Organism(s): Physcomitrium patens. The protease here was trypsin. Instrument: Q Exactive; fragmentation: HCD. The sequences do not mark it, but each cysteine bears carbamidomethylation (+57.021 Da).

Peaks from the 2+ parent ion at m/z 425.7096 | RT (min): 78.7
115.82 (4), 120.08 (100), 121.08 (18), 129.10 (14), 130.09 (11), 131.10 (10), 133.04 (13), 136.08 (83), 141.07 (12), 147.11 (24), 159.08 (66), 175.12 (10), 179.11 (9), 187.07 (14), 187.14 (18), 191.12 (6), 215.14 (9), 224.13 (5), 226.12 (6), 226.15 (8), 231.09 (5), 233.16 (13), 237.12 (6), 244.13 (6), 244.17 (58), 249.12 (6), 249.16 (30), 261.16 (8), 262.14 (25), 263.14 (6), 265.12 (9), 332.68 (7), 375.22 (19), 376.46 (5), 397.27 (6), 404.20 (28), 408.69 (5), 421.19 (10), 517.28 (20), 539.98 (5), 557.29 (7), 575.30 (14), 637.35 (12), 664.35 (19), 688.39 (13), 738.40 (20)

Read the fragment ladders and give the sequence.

With m/z 425.7096 and charge 2+, the precursor has a neutral mass of 849.405 Da.

y series | from C-terminus | start H2O + H+ (19.018):
y1 147.11: +128.09 = K
y2 244.17: +97.06 = P
y3 404.20: +160.03 = C(+57.02)
y4 517.28: +113.08 = L/I
y5 664.35: +147.07 = F
Between the last y ion and the whole peptide (MH+): 186.06 = a mass that would fit W, or A + D, or E + G

Sequence with mass gaps: {186.06}FLCPK. L is written for L/I.

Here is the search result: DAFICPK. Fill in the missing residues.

DA weighs 186.064, for the gap of 186.06.
Total: 849.405 Da calculated, 849.405 Da from the precursor.

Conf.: near certain, 98%
Peak annotations:
120.08 → imm. F
159.08 → a_2+
244.17 → y_2+
404.20 → y_3+
147.11 → y_1+
517.28 → y_4+
664.35 → y_5+
187.07 → b_2+
129.10 → y_1-H2O+
133.04 → imm. C(cam)
233.16 → internal FI-CO
130.09 → y_1-NH3+
421.19 → internal FIC
226.15 → y_2-H2O+
261.16 → internal FI
332.68 → y_5++